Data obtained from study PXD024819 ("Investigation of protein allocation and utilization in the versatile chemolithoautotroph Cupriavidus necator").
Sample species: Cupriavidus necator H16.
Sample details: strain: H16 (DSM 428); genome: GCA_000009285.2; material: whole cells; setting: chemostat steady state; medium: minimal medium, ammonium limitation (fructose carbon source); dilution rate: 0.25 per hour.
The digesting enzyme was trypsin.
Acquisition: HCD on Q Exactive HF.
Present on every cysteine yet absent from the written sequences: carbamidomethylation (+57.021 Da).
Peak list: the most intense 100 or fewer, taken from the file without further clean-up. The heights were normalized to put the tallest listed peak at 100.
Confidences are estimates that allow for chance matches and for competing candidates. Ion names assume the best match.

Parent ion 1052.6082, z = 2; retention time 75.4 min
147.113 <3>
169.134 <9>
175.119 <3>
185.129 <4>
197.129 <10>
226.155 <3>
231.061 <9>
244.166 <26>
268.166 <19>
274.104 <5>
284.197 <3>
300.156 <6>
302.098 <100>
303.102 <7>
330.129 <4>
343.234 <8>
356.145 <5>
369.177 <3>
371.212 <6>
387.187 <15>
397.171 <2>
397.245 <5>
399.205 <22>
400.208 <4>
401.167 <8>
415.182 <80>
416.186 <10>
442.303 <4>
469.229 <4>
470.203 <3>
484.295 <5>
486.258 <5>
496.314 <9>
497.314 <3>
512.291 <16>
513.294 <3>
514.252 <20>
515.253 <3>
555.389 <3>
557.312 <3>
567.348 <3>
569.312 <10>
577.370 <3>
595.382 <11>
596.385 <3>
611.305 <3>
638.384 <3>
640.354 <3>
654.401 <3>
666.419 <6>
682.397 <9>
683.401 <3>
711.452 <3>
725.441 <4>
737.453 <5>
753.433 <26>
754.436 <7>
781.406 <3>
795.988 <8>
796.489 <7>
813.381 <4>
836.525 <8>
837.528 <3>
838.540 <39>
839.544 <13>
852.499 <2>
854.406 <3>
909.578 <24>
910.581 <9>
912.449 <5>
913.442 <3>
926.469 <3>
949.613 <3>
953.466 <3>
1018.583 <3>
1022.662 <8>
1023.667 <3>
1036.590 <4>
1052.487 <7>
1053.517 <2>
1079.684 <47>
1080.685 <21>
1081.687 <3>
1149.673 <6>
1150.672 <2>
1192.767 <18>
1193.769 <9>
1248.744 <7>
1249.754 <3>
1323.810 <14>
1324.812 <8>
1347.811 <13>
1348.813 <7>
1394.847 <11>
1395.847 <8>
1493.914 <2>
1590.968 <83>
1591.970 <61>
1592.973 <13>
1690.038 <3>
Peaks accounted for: 147.113 y_1; 244.166 y_2; 343.234 y_3; 442.303 y_4; 555.389 y_5; 838.540 y_8; 909.578 y_9; 1022.662 y_10; 1079.684 y_11; 1192.767 y_12; 1323.810 y_13; 1394.847 y_14; 1493.914 y_15; 1590.968 y_16; 795.988 y_16 2+; 1690.038 y_17; 231.061 b_2; 302.098 b_3; 415.182 b_4; 514.252 b_5; 611.305 b_6; 781.406 b_8; 912.449 b_9; 226.155 y_2-H2O; 397.171 b_4-H2O; 274.104 a_3; 387.187 a_4; 486.258 a_5; 169.134 internal VP-CO; 185.129 internal AL; 197.129 internal VP; 268.166 internal PVA; 284.197 internal ALV; 300.156 internal DAL; 397.245 internal PSVI; 399.205 internal PVAM; 496.314 internal PSVIV; 512.291 internal PVAMI; 569.312 internal PVAMIG; 595.382 internal PSVIVV; 303.102 b_3 M+1; 400.208 internal PVAM M+1; 416.186 b_4 M+1; 497.314 internal PSVIV M+1; 513.294 internal PVAMI M+1; 515.253 b_5 M+1; 596.385 internal PSVIVV M+1; 796.489 y_16 2+ M+1; 839.544 y_8 M+1; 910.581 y_9 M+1; 1023.667 y_10 M+1; 1080.685 y_11 M+1; 1081.687 y_11 M+2; 1193.769 y_12 M+1; 1324.812 y_13 M+1; 1395.847 y_14 M+1; 1591.970 y_16 M+1; 1592.973 y_16 M+2
Leading candidate: DDALVPVAMIGLAPSVIVVPK
Reliability: 0.99
PTMs: none; Formula: C97H166N22O27S; Matched intensity: 81%; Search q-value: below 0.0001; Order not fixed by the main ion series: P14-V16